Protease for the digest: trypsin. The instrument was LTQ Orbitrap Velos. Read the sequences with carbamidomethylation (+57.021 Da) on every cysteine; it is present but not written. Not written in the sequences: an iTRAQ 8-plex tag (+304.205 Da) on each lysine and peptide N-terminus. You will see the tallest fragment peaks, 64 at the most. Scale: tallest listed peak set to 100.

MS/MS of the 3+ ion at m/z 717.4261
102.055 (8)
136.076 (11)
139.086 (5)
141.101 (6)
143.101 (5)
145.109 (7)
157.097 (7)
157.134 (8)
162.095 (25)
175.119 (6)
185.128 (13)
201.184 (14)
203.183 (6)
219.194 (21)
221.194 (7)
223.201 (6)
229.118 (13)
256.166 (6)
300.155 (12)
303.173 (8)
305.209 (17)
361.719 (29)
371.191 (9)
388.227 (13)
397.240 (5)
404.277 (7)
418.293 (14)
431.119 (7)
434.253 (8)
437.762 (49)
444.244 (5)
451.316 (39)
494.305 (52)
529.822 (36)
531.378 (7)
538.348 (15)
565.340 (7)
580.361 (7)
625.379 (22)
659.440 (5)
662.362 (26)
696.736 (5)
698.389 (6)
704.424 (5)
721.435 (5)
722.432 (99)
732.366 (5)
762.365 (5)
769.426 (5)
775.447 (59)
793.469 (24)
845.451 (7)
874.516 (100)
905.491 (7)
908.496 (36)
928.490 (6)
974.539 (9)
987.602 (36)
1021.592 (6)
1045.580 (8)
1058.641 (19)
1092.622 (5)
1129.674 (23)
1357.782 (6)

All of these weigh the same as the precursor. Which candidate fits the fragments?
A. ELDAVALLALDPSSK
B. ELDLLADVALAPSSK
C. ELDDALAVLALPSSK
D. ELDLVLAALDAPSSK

Choose D, ELDLVLAALDAPSSK.

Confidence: 0.99
Marked peaks: y1 = 451.32, y2 = 538.35, y3 = 625.38, y4 = 722.43, y4^2+ = 361.72, y5 = 793.47, y5^2+ = 397.24, y6 = 908.50, y8 = 1092.62, b1 = 434.25, b3 = 662.36, b4 = 775.45, b5 = 874.52, b6 = 987.60, b7 = 1058.64, b8 = 1129.67, b10 = 1357.78, y4-18 = 704.42, int(LA-28) = 157.13, int(LA) = 185.13, int(LD) = 229.12, int(LAA) = 256.17, int(ALD) = 300.16, int(AALD) = 371.19, imm(E) = 102.06, whole tag = 305.21